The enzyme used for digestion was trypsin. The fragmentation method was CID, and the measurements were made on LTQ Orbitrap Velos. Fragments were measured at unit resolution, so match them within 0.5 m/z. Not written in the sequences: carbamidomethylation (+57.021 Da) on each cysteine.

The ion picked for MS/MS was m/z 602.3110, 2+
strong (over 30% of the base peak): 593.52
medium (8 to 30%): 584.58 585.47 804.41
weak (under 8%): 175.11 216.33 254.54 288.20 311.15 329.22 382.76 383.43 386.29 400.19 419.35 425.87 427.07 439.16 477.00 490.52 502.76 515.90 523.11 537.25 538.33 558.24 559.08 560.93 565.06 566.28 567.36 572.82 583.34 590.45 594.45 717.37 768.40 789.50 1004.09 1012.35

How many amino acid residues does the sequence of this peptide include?
Number of residues: 11.

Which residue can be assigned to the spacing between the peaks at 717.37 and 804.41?
Gap 87.04: serine (S), residue mass 87.03.

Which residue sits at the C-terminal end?
Arginine [R].

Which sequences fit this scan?
QAAESLNAMIR [99%]

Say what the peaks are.
593.52 p-H2O++ | 804.41 y7 | 583.34 b6-NH3 | 288.20 y2 | 768.40 b8-NH3 | 502.76 y9++ | 419.35 y3 | 175.11 y1 | 717.37 y6 | 400.19 b4